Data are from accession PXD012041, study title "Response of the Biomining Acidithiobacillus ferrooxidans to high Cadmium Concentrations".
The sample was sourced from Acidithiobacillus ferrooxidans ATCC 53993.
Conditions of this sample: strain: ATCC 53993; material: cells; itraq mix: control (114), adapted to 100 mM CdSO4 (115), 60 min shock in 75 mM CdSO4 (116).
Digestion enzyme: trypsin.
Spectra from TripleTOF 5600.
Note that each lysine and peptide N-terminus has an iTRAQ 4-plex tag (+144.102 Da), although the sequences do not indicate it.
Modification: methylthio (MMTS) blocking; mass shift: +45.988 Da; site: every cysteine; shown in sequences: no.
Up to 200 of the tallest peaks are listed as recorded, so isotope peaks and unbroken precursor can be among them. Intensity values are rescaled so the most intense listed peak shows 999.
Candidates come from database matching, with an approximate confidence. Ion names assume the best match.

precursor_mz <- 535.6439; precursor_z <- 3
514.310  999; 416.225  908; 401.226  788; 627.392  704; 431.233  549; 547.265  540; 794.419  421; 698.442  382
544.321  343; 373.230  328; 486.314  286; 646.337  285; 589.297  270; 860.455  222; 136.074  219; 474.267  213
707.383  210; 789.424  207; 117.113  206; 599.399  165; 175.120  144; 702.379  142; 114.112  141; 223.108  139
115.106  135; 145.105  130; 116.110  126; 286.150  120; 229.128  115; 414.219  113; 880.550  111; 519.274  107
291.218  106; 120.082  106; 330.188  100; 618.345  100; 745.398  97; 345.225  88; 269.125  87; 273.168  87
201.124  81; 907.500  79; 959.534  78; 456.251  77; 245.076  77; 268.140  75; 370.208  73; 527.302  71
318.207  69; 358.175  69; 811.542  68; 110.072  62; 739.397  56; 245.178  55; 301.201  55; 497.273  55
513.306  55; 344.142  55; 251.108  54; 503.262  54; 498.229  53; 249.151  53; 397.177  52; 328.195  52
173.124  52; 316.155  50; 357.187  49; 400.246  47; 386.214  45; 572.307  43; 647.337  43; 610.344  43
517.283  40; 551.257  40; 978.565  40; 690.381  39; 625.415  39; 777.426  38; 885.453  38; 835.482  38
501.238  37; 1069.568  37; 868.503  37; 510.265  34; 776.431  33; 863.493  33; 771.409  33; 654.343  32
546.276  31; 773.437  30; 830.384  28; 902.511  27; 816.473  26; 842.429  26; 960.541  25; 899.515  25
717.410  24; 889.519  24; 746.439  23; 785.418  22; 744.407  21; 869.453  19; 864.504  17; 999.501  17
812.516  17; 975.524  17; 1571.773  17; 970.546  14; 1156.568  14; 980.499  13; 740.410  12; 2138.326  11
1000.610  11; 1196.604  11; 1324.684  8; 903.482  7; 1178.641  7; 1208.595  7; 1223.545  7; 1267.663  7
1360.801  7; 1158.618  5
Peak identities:
y1	175.120
y4	431.233
y5	544.321
y6	707.383
y7	794.419
y8	907.500
b1	273.168
b2	330.188
b3	401.226
b4	514.310
b5	627.392
b6	698.442
y2-NH3	286.150
y3-NH3	357.187
y5-NH3	527.302
b8-H2O	880.550
a3	373.230
a4	486.314
a5	599.399
internal LS	201.124
internal LGAQ	370.208
immonium Y	136.074
reporter ion	114.112
reporter ion	115.106
reporter ion	116.110
reporter ion	117.113
ID: QGALLALSYLGAQR (very strong)
Modified residues: only the fixed ones; Precursor mass error: -4.3 ppm; Explained intensity: 51%; Protein match: Enoyl-[acyl-carrier-protein] reductase [NADH] (DN052_06130, A0A2W1KJR0); Position in protein: 139-152